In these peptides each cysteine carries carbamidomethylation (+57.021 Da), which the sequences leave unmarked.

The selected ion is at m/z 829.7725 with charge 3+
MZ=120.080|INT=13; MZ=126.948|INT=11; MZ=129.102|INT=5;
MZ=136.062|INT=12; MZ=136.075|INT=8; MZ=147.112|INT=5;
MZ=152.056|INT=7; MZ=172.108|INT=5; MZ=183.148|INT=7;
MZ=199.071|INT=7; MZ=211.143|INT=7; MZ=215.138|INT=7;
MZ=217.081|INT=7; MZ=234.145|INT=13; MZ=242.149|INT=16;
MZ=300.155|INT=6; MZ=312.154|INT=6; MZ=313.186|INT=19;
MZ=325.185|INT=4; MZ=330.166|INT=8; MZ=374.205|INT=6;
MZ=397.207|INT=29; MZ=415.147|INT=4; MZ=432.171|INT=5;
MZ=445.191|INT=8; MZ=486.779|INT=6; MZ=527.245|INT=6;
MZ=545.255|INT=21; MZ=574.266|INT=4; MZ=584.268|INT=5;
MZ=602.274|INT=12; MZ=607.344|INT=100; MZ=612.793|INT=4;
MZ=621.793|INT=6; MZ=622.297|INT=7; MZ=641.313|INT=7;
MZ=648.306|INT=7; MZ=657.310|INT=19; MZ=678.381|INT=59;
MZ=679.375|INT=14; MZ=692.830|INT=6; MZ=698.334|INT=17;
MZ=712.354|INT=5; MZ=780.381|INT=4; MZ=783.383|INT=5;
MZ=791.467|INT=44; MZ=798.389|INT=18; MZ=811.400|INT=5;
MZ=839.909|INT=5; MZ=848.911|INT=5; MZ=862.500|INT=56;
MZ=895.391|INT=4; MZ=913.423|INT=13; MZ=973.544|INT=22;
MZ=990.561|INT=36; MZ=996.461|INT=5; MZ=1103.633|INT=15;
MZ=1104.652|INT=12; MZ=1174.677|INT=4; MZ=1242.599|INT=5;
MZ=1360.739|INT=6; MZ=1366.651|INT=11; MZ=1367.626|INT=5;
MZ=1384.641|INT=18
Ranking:
- QSSELGPVDTLDAAIQALAPIYSK | very strong, 99%
Theoretical neutral mass: 2486.2904 Da | Error: +2.1 ppm | Matched intensity: 78% | Backbone bonds with an ion: 16 of 23 | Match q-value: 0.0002 | Measured neutral mass: 2486.296 Da | Order not shown by the fragments: Q1-E4, P7-V8, T10-L11, D12-A13, P20-I21
What each peak is: y1-18 (129.102); imm(Y) (136.075); y1 (147.112); int. PI-28 (183.148); b2-17 (199.071); int. PI (211.143); int. TL (215.138); int. SE (217.081); y2 (234.145); int. IQ (242.149); int. ELG (300.155); int. PVD (312.154); int. AIQ (313.186); int. SEL (330.166); int. PIY (374.205); y3 (397.207); b4-17 (415.147); b4 (432.171); int. DTLD (445.191); y9-18^2 (486.779); b5-18 (527.245); b5 (545.255); b6-18 (584.268); b6 (602.274); y5 (607.344); int. PVDTLD (641.313); y6 (678.381); b8-18 (780.381); y7 (791.467); b8 (798.389); y8 (862.500); b9 (913.423); y9-17 (973.544); y9 (990.561); b10-18 (996.461); y10 (1103.633); y11 (1174.677); y13 (1360.739); b14-18 (1366.651); b14-17 (1367.626); b14 (1384.641)

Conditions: Cleavage enzyme: trypsin. Method used for fragmentation: HCD.